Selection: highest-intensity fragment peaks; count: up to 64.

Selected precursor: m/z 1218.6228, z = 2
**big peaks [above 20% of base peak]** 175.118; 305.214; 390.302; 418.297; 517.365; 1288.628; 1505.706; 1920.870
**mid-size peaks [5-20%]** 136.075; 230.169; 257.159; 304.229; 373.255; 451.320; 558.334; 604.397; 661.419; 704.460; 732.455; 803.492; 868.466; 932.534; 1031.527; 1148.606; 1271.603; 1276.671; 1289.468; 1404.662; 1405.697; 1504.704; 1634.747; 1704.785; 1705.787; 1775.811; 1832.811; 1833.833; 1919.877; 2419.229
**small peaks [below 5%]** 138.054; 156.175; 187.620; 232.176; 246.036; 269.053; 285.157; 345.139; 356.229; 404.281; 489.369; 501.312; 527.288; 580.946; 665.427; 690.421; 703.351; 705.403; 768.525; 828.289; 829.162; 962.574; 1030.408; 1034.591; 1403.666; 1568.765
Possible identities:
* [TMTpro]-IVSGAAETDQEYYFGQVVR | 0.99
Calculated mass: 2435.2293 Da
Mass error: +0.7 ppm
Source protein: Complement factor H (Cfh, P06909)
Location: 157-175
Species: Mus musculus
Order not fixed by the main ion series: none
Fragment assignments:
imm Y: 136.075
y1: 175.118
y2-NH3: 257.159
internal GQV: 285.157
cleaved tag: 305.214
internal TDQ: 345.139
y3-NH3: 356.229
y3: 373.255
a1: 390.302
b1: 418.297
a2: 489.369
y4: 501.312
b2: 517.365
y5: 558.334
b3: 604.397
b4: 661.419
a5: 704.460
y6: 705.403
b5: 732.455
b6: 803.492
y7: 868.466
b7: 932.534
y8: 1031.527
b9: 1148.606
y10-NH3: 1271.603
b10: 1276.671
y10: 1288.628
y11: 1403.666
b11: 1405.697
y12: 1504.704
b12: 1568.765
y14: 1704.785
y15: 1775.811
y17: 1919.877

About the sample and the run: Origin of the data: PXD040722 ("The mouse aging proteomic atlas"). The material is from Mus musculus. Conditions of this sample: strain: C57BL/6J; genotype: wild type; mixed in run: ages 6, 15, 24 and 30 months. The peptides result from digestion with trypsin. Acquired on Orbitrap Fusion Lumos.